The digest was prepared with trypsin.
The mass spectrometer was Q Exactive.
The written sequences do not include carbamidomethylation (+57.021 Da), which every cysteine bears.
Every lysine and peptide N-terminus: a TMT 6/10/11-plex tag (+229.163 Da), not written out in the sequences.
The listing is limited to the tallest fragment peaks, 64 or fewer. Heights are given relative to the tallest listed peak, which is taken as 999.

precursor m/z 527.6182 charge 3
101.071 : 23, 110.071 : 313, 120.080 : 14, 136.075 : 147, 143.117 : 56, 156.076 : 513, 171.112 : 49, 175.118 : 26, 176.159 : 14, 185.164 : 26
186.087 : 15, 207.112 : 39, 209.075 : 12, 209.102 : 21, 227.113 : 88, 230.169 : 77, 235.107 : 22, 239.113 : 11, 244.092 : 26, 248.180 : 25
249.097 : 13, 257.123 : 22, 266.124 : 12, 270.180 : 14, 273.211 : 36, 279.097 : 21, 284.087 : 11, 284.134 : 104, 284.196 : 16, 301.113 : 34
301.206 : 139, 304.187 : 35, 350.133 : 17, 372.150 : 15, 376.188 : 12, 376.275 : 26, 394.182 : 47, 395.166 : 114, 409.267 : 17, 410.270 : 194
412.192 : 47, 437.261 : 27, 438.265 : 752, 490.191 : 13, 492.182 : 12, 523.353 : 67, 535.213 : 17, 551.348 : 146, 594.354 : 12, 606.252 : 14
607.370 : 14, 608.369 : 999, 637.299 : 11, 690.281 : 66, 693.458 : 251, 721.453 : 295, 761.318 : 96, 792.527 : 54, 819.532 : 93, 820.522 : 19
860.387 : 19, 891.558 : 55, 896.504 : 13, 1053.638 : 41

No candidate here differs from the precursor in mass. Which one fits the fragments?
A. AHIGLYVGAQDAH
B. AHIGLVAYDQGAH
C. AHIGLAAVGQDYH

Option B. Matched b and y ion counts: 8 for A, 14 for B and 7 for C.

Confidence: very strong
Labelled peaks:
y1: 156.08
y2: 227.11
y3: 284.13
y4: 412.19
y6: 690.28
y7: 761.32
y8: 860.39
b1: 301.21
b2: 438.27
b3: 551.35
b4: 608.37
b5: 721.45
b6: 820.52
b7: 891.56
y2-H2O: 209.10
y3-H2O: 266.12
y4-H2O: 394.18
y4-NH3: 395.17
a1: 273.21
a2: 410.27
a3: 523.35
a5: 693.46
a6: 792.53
IG-CO internal: 143.12
IG internal: 171.11
QG internal: 186.09
AY-CO internal: 207.11
AY internal: 235.11
DQ internal: 244.09
QGA internal: 257.12
GLV internal: 270.18
YD internal: 279.10
IGL internal: 284.20
DQG internal: 301.11
AYD internal: 350.13
DQGA internal: 372.15
Imm-Q: 101.07
Imm-H: 110.07
Imm-Y: 136.08
whole tag: 230.17